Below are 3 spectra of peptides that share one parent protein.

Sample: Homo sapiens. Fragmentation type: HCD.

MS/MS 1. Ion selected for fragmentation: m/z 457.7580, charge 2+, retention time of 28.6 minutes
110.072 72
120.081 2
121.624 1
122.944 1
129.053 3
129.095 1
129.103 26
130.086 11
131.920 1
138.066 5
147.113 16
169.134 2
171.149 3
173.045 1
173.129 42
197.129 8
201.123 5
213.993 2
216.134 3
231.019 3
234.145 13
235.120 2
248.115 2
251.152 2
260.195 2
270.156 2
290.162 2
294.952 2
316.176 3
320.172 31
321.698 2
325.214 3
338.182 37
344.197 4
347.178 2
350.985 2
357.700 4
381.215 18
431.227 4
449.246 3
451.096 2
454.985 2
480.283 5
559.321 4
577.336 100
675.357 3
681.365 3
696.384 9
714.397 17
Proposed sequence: SLHPVFSK, high
Annotation: 147.113 -> y1 | 234.145 -> y2 | 381.215 -> y3 | 480.283 -> y4 | 577.336 -> y5 | 714.397 -> y6 | 357.700 -> y6^2 | 201.123 -> b2 | 338.182 -> b3 | 129.103 -> y1-H2O | 130.086 -> y1-NH3 | 216.134 -> y2-H2O | 559.321 -> y5-H2O | 696.384 -> y6-H2O | 320.172 -> b3-H2O | 173.129 -> a2 | 449.246 -> p-NH3^2 | 169.134 -> int. PV-CO | 197.129 -> int. PV | 235.120 -> int. HP | 251.152 -> int. LH | 344.197 -> int. PVF | 431.227 -> int. PVFS | 110.072 -> immonium H | 120.081 -> immonium F

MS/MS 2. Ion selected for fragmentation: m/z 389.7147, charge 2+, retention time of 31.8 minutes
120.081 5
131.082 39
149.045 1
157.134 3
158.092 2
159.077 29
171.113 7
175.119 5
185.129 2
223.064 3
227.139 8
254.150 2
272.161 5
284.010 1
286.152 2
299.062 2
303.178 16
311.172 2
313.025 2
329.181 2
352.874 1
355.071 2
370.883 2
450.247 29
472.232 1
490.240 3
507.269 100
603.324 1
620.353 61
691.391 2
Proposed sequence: SALGFGAR, high
Annotation: 175.119 -> y1 | 303.178 -> y3 | 450.247 -> y4 | 507.269 -> y5 | 620.353 -> y6 | 691.391 -> y7 | 159.077 -> b2 | 272.161 -> b3 | 329.181 -> b4 | 158.092 -> y1-NH3 | 286.152 -> y3-NH3 | 490.240 -> y5-NH3 | 603.324 -> y6-NH3 | 254.150 -> b3-H2O | 311.172 -> b4-H2O | 131.082 -> a2 | 157.134 -> int. AL-CO | 171.113 -> int. LG | 185.129 -> int. AL | 120.081 -> immonium F

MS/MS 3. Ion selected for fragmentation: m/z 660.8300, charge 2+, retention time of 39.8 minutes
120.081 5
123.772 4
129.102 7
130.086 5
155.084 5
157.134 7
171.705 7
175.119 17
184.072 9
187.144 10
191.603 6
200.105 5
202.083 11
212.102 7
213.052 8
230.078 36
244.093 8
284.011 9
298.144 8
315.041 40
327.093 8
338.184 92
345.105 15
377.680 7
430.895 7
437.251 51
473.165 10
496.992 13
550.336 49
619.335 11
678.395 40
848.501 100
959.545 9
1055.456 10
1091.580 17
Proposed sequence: NDDQGLQLVYR, high
Annotation: 175.119 -> y1 | 338.184 -> y2 | 437.251 -> y3 | 550.336 -> y4 | 678.395 -> y5 | 848.501 -> y7 | 1091.580 -> y9 | 230.078 -> b2 | 345.105 -> b3 | 473.165 -> b4 | 213.052 -> b2-NH3 | 327.093 -> b3-H2O | 202.083 -> a2 | 244.093 -> int. DQ

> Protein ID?
Copine-7 (CPNE7, Q9UBL6).

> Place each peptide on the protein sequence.
SLHPVFSK (68-75), NDDQGLQLVYR (260-270), SALGFGAR (434-441).

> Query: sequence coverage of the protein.
The covered part amounts to 27 of 633 residues (4%).